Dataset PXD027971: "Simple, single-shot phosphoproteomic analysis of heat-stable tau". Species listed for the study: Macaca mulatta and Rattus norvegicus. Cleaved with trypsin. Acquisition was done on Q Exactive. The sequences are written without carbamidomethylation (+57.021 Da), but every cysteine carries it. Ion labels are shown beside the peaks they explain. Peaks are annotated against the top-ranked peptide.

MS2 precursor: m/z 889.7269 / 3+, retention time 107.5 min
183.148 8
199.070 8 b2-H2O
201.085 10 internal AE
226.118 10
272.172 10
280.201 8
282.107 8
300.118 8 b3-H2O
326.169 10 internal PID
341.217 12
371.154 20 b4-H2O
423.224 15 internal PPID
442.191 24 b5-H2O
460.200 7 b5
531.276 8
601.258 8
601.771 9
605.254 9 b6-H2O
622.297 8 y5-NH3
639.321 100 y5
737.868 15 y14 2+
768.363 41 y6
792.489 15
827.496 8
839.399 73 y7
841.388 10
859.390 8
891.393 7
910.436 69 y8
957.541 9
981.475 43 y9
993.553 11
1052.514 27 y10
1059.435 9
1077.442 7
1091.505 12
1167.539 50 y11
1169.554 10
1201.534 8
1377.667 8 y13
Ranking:
- ESTAAYQTSSS(+79.97)PPIDAAAAEPYGFR, 0.50
- ESTAAYQTSS(+79.97)SPPIDAAAAEPYGFR, 0.15
- ESTAAYQTS(+79.97)SSPPIDAAAAEPYGFR, 0.15
- ESTAAYQT(+79.97)SSSPPIDAAAAEPYGFR, 0.10
The doubt is over which residue is modified.
Protein match: Microtubule-associated protein 1B (Map1b, P15205)
Neutral mass: 2666.159 Da